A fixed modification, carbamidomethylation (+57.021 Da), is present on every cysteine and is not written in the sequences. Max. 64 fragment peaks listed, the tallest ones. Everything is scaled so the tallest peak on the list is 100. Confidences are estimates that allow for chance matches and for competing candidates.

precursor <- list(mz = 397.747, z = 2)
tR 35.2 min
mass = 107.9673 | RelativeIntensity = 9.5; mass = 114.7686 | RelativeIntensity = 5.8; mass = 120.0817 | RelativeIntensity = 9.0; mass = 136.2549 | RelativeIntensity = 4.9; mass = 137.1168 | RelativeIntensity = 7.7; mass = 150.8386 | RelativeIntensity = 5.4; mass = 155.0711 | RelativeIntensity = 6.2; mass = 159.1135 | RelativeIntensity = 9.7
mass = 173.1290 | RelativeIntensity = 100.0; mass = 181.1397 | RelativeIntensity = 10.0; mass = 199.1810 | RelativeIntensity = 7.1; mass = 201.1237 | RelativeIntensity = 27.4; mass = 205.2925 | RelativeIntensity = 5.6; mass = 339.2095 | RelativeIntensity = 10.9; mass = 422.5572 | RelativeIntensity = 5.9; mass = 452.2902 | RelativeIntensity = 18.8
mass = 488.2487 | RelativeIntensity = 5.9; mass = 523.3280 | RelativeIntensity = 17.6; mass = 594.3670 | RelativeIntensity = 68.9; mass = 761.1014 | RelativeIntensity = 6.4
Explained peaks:
173.1290,a2+
181.1397,y1+
201.1237,b2+
339.2095,y3+
452.2902,y4+
523.3280,y5+
594.3670,y6+
Top hit: SLAALASR(+6)
Confidence: 99%
PTMs: a heavy SILAC label on R8
Chemical formula: C27[13C]6H61N11O11
Intensity explained: 74%
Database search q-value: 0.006
Source protein: Large ribosomal subunit protein bL20m (MRPL20, Q9BYC9)
Protein positions: 115-122

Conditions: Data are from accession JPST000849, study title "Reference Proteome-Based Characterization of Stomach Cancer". The sample was taken from Homo sapiens. Experimental condition: strain: SNU-5; material: cells; health: stomach cancer; fraction: fraction 7. Cleaved with trypsin. Acquisition: HCD on Q Exactive.